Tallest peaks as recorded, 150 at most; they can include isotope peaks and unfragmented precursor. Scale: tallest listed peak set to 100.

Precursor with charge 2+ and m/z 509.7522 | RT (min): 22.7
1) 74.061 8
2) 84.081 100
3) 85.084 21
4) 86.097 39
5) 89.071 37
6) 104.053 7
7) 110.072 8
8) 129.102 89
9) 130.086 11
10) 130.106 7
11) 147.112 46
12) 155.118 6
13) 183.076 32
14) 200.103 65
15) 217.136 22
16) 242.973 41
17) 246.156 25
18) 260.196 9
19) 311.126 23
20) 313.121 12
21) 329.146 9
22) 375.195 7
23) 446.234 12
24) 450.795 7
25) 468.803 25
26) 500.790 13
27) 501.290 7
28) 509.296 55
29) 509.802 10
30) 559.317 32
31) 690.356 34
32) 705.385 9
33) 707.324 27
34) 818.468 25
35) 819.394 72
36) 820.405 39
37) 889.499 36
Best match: AQEMLAEAR, probability 0.99
Molecular formula: C41H71N13O15S
Theoretical neutral mass: 1017.4913 Da
Mass error: -1.5 ppm
Share of listed intensity explained: 36%
Bond coverage: 6 of 8
Protein match: BEM1-interacting protein 2 (BOI2, P39969)
Protein positions: 909-917
Taxon: Saccharomyces cerevisiae
Peak identities: 819.394: y7; 200.103: b2; 820.405: y7 M+1; 86.097: Imm-L/I; 690.356: y6; 183.076: b2-17; 559.317: y5; 246.156: y2; 446.234: y4; 329.146: b3; 375.195: y3; 104.053: Imm-M

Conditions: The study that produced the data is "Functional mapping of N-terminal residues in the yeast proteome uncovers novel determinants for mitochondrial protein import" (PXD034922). Organism: Saccharomyces cerevisiae. Conditions of this sample: strain: BY4741; material: cells; genotype: NAT3-protein A tagged; treatment: bait Nat3p (NatB); extract: IgG affinity purification of translating ribosomes (sel-TRAP). The sample was digested using trypsin. Spectra from Q Exactive, fragmentation method HCD.